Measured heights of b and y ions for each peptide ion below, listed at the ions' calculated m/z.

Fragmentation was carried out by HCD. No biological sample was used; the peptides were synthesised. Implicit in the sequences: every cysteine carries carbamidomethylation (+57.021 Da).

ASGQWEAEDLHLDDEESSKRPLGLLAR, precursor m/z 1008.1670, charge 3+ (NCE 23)
159.076:161 = b2
175.119:172 = y1
344.156:603 = b4
530.236:529 = b5
599.375:341 = y11 2+
659.278:496 = b6
663.896:209 = y12 2+
728.418:489 = y13 2+
730.315:207 = b7
739.482:92 = y7
785.931:445 = y14 2+
843.444:463 = y15 2+
859.358:229 = b8
899.987:737 = y16 2+
968.516:999 = y17 2+
974.385:278 = b9
1025.058:806 = y18 2+
1082.572:590 = y19 2+
1087.469:163 = b10
1147.093:411 = y20 2+
1182.611:947 = y21 2+
1224.528:156 = b11
1247.133:655 = y22 2+
1340.172:366 = y23 2+
1452.639:161 = b13

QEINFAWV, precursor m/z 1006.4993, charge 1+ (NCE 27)
258.108:484 = b2
304.166:347 = y2
371.193:539 = b3
375.203:377 = y3
485.235:410 = b4
632.304:740 = b5
703.341:999 = b6
889.420:336 = b7

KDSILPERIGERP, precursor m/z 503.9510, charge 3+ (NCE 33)
116.071:28 = y1
166.084:2 = b3 2+
244.129:51 = b2
272.172:32 = y2
331.161:8 = b3
364.214:58 = y6 2+
401.214:4 = y3
428.735:8 = y7 2+
444.245:12 = b4
458.236:21 = y4
470.267:4 = b8 2+
477.262:169 = y8 2+
533.804:172 = y9 2+
557.329:13 = b5
571.320:23 = y5
590.346:92 = y10 2+
619.841:10 = b11 2+
633.862:687 = y11 2+
691.375:999 = y12 2+
953.516:5 = y8

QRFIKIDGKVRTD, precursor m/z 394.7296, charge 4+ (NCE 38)
134.045:149 = y1
216.621:20 = b3 2+
235.092:74 = y2
285.167:265 = b2
309.682:29 = y5 2+
338.193:225 = y6 2+
391.194:345 = y3
393.753:31 = b6 2+
395.706:114 = y7 2+
432.235:301 = b3
451.266:42 = b7 2+
452.248:23 = y8 2+
490.262:999 = y4
516.296:34 = y9 2+
543.825:22 = b9 2+
545.319:278 = b4
618.357:60 = y5
673.414:165 = b5
675.378:297 = y6
790.405:244 = y7
903.489:57 = y8

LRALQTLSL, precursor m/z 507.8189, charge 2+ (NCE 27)
132.102:247 = y1
219.134:863 = y2
270.192:26 = b2
332.218:31 = y3
342.214:131 = b6 2+
398.756:46 = b7 2+
433.266:124 = y4
442.272:211 = b8 2+
454.314:46 = b4
561.324:17 = y5
582.372:220 = b5
683.420:528 = b6
796.504:999 = b7
883.536:216 = b8

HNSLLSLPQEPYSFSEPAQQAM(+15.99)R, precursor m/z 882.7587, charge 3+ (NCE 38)
175.119:469 = y1
252.109:999 = b2
261.129:395 = y4 2+
322.154:51 = y2
339.141:530 = b3
393.191:172 = y3
409.203:290 = y7 2+
452.225:674 = b4
521.250:295 = y4
565.309:679 = b5
649.309:152 = y5
652.341:513 = b6
720.346:93 = y6
765.425:580 = b7
817.398:771 = y7
946.441:116 = y8
990.537:202 = b9
1033.473:252 = y9
1119.579:227 = b10
1180.542:93 = y10
1267.574:81 = y11
1527.690:82 = y13

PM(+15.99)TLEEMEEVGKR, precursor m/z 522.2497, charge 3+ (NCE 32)
175.119:522 = y1
230.156:160 = y4 2+
245.095:383 = b2
294.677:79 = y5 2+
303.214:78 = y2
346.143:225 = b3
359.198:126 = y6 2+
360.235:999 = y3
424.718:207 = y7 2+
459.227:288 = b4
459.304:901 = y4
489.240:67 = y8 2+
553.761:147 = y9 2+
588.270:328 = b5
588.346:919 = y5
610.303:135 = y10 2+
660.827:369 = y11 2+
717.312:382 = b6
717.389:630 = y6
734.345:145 = y12 2+
848.429:260 = y7
977.472:194 = y8
1106.515:209 = y9
1219.599:29 = y10

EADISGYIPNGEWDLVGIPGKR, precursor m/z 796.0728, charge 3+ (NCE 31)
175.119:129 = y1
201.087:41 = b2
316.114:338 = b3
429.198:35 = b4
457.288:539 = y4
516.230:30 = b5
573.251:33 = b6
627.394:332 = y6
726.462:99 = y7
736.315:45 = b7
769.410:999 = y14 2+
825.952:166 = y15 2+
839.546:99 = y8
849.399:47 = b8
907.483:44 = y16 2+
935.994:83 = y17 2+
954.573:79 = y9
979.510:179 = y18 2+
1093.566:60 = y20 2+
1140.652:82 = y10
1326.716:55 = y12
1537.812:299 = y14

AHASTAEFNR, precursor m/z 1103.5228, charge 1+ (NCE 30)
175.119:439 = y1
209.103:593 = b2
280.140:643 = b3
289.162:117 = y2
367.172:225 = b4
436.230:931 = y3
468.220:254 = b5
539.257:409 = b6
565.273:138 = y4
636.310:257 = y5
668.300:999 = b7
737.358:183 = y6
815.368:588 = b8
895.427:231 = y8
929.411:685 = b9

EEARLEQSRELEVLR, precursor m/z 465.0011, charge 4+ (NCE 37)
175.119:999 = y1
288.203:585 = y2
387.271:760 = y3
457.775:90 = y7 2+
501.291:674 = y8 2+
509.958:286 = y12 3+
516.314:427 = y4
533.637:880 = y13 3+
565.320:883 = y9 2+
576.651:292 = y14 3+
599.315:29 = b5
629.398:270 = y5
629.841:372 = y10 2+
671.341:60 = b11 2+
686.383:278 = y11 2+
728.357:26 = b6
758.441:227 = y6

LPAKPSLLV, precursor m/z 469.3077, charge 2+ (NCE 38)
118.086:504 = y1
211.144:306 = b2
231.170:735 = y2
282.181:114 = b3
297.684:186 = b6 2+
344.254:42 = y3
354.226:184 = b7 2+
410.276:334 = b4
412.766:306 = y8 2+
528.339:686 = y5
594.361:999 = b6
656.434:290 = y6
707.445:857 = b7
727.471:364 = y7
820.529:76 = b8
824.524:201 = y8

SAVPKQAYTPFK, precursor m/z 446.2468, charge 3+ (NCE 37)
147.113:797 = y1
159.076:589 = b2
258.145:77 = b3
294.181:317 = y2
391.234:999 = y3
491.771:128 = y8 2+
492.282:269 = y4
540.298:189 = y9 2+
611.351:33 = b6
655.345:92 = y5
682.388:28 = b7
726.382:289 = y6
854.441:312 = y7
982.536:98 = y8

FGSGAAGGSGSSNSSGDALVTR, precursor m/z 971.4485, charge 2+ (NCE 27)
175.119:134 = y1
205.097:34 = b2
276.167:339 = y2
292.129:33 = b3
349.151:41 = b4
375.235:262 = y3
420.188:157 = b5
488.319:137 = y4
491.225:175 = b6
548.246:65 = b7
559.356:282 = y5
605.268:38 = b8
674.383:40 = y6
692.300:79 = b9
697.829:37 = y15 2+
726.340:50 = y16 2+
731.405:180 = y7
749.321:41 = b10
761.858:186 = y17 2+
797.377:60 = y18 2+
818.437:179 = y8
825.888:90 = y19 2+
836.353:53 = b11
869.404:136 = y20 2+
897.914:78 = y21 2+
905.469:248 = y9
923.385:33 = b12
1019.512:197 = y10
1037.428:46 = b13
1106.544:327 = y11
1124.460:25 = b14
1193.576:203 = y12
1250.597:512 = y13
1337.629:321 = y14
1383.541:72 = b17
1394.651:392 = y15
1451.672:999 = y16
1454.578:28 = b18
1522.709:497 = y17
1567.662:38 = b19
1593.746:60 = y18
1650.768:21 = y19
1666.730:32 = b20

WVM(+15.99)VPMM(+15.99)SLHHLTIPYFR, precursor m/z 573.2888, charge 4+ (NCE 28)
175.119:42 = y1
243.129:8 = y3 2+
286.155:74 = b2
291.655:515 = y4 2+
322.187:58 = y2
348.197:7 = y5 2+
433.190:145 = b3
485.251:101 = y3
498.907:10 = b12 3+
523.793:32 = y8 2+
532.259:125 = b4
532.589:53 = b13 3+
570.284:7 = b14 3+
582.303:999 = y4
586.965:132 = y14 3+
592.322:49 = y9 2+
619.988:25 = y15 3+
629.312:41 = b5
669.000:32 = y16 3+
691.314:47 = b11 2+
692.380:82 = y11 2+
695.388:61 = y5
702.023:18 = y17 3+
747.856:35 = b12 2+
760.352:37 = b6
765.898:146 = y12 2+
796.435:63 = y6
798.380:103 = b13 2+
831.418:35 = y13 2+
879.945:261 = y14 2+
909.519:33 = y7
929.479:34 = y15 2+